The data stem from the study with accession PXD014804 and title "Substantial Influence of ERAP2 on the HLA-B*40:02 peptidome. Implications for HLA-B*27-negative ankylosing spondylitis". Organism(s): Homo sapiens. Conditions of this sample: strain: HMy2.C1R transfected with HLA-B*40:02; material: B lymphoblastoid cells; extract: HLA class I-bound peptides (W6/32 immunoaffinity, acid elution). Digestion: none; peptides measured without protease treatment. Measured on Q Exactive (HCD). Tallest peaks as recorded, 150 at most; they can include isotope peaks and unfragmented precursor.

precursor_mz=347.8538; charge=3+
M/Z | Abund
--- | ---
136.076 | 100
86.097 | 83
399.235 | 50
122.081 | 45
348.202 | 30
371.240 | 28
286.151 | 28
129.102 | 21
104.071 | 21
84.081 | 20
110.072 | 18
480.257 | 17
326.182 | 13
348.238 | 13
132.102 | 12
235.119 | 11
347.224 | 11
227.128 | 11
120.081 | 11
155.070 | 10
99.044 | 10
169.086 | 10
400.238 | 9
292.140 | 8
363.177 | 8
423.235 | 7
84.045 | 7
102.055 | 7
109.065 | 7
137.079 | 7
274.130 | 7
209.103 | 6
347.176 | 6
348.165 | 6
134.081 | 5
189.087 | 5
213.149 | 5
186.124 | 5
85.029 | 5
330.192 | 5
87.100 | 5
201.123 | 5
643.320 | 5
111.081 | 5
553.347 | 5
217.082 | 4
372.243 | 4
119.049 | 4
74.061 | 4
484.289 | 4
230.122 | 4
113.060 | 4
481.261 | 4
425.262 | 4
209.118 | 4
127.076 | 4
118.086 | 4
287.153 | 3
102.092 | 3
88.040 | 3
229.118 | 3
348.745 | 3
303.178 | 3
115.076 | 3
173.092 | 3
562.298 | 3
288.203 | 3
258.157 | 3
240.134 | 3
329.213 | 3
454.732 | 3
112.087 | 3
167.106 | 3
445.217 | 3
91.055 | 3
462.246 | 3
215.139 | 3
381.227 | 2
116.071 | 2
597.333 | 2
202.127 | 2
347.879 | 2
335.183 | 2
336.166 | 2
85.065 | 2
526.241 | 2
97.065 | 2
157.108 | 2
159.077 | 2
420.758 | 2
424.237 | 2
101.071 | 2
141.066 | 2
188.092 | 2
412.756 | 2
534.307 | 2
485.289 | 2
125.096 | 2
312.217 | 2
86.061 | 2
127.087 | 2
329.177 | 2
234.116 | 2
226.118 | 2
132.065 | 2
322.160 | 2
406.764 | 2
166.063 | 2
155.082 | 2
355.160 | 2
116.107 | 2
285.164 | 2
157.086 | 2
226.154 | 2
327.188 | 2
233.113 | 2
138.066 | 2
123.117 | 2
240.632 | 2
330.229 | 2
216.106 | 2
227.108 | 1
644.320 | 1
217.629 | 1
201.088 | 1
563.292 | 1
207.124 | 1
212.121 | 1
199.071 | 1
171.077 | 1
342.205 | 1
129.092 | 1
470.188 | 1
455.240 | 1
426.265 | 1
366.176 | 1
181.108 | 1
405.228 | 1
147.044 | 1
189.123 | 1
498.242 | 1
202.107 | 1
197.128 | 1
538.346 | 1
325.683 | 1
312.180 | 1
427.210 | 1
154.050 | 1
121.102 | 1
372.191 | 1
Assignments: y1 +V 118.086, y2 +A 189.123, y3 +H 326.182, y4 +P 423.235, y4 2+ 212.121, y5 +G 480.257, y5 2+ 240.632, y6 +Y 643.320, y6 2+ 322.160, b2 +RE 286.151, b3 +I 399.235, b4 +Y 562.298, y4-H2O 405.228, b3-H2O 381.227, a2 258.157, a3 371.240, a4 534.307, internal GP-CO 127.087, internal GP 155.082, internal HA-CO 181.108, internal PH-CO 207.124, internal HA 209.103, internal PH 235.119, internal GPH 292.140, internal GPHA 363.177, immonium E-H2O 84.045, immonium L/I 86.097, immonium E 102.055, immonium H 110.072, immonium R-NH3 112.087, immonium Y 136.076, immonium L/I M+1 87.100, immonium Y M+1 137.079, b2 M+1 287.153, y3 M+1 327.188, a3 M+1 372.243, b3 M+1 400.238, y4 M+1 424.237, y5 M+1 481.261, y6 M+1 644.320
Interpretation: REIYGPHAV (confident, 99%)
Molecular formula: C47H72N14O13
Monoisotopic mass: 1040.5403 Da
Intensity explained: 49%
Bonds covered: 7 of 8
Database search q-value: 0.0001
Taxon: Homo sapiens
Precursor neutral mass: 1040.540 Da